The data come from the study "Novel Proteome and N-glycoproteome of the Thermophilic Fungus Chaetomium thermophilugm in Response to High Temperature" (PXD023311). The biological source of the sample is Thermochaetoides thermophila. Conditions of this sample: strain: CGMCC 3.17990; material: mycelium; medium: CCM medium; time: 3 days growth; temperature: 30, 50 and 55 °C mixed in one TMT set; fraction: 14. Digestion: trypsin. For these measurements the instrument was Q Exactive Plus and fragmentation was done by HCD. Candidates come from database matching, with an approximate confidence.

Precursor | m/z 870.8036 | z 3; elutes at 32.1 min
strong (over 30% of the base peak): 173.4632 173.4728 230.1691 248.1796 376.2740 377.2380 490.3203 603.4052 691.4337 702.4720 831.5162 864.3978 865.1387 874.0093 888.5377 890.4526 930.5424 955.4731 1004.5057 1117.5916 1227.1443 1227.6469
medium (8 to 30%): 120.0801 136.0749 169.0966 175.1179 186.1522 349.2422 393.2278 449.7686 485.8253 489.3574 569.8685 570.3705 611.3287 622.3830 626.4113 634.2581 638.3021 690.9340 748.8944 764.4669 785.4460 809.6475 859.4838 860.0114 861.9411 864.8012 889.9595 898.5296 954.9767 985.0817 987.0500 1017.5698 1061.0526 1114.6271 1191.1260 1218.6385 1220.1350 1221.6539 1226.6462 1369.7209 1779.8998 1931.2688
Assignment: (+229.16)-FILVEGPEQFK(+229.16)PEYWNR, probability 99%
Calculated mass: 2609.4048 Da
Share of listed intensity explained: 53%
Backbone bonds with an ion: 11 of 16
Protein match: Cell division control protein 73 C-terminal domain-containing protein (CTHT_0033180, G0S5J5)
Position in protein: 290-306
Observed mass: 2609.389 Da
Order not shown by the fragments: P7-E8, Q9-F10, P12-E13, Y14-N16
Annotation: y1 175.1179, y4 638.3021, y6 864.3978, y7 1221.6539, y7++ 611.3287, y9++ 748.8944, y11++ 861.9411, y12 1779.8998, y12++ 890.4526, y13++ 954.9767, y14++ 1004.5057, y15++ 1061.0526, y16++ 1117.5916, b1 377.2380, b2 490.3203, b3 603.4052, b4 702.4720, b5 831.5162, b6 888.5377, b8 1114.6271, b11++ 874.0093, b13++ 987.0500, a1 349.2422, precursor-H2O+++ 864.8012, precursor-NH3+++ 865.1387, PEQFK(+229.16) internal 859.4838, F immonium 120.0801, Y immonium 136.0749, whole tag 230.1691, y13++ M+1 955.4731